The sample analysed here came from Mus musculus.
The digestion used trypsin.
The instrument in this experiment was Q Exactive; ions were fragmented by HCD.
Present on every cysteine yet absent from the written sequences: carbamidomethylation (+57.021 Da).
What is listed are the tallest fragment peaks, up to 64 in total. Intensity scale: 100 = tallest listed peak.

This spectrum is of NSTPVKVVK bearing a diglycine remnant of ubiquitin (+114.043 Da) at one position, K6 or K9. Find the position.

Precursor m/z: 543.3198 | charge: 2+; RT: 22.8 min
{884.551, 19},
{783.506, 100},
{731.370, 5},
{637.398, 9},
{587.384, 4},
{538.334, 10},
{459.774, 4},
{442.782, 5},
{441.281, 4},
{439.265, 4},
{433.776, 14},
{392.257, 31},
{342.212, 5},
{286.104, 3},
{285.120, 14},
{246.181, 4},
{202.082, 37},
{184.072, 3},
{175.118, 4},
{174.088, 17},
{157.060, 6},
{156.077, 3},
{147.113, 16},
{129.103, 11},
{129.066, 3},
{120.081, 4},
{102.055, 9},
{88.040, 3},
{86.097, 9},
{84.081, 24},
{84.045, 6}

The assignment to K6 agrees with y(1) at 147.113 and y(2) at 246.181, while the assignment to K9 does not. The location is K6: NSTPVK[+114.0429]VVK.

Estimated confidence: firm
Ion assignments: y(1) = 147.113, y(2) = 246.181, y(4) = 587.384, y(6) = 783.506, y(6)++ = 392.257, y(7) = 884.551, y(7)++ = 442.782, b(2) = 202.082, y(1)-H2O = 129.103, y(7)-H2O++ = 433.776, b(2)-H2O = 184.072, b(3)-H2O = 285.120, b(3)-NH3 = 286.104, a(2) = 174.088, VK[+114.0429] internal = 342.212, PVK[+114.0429] internal = 439.265, VK[+114.0429]V internal = 441.281, PVK[+114.0429]V internal = 538.334, PVK[+114.0429]VV internal = 637.398, immonium K-NH3 = 84.081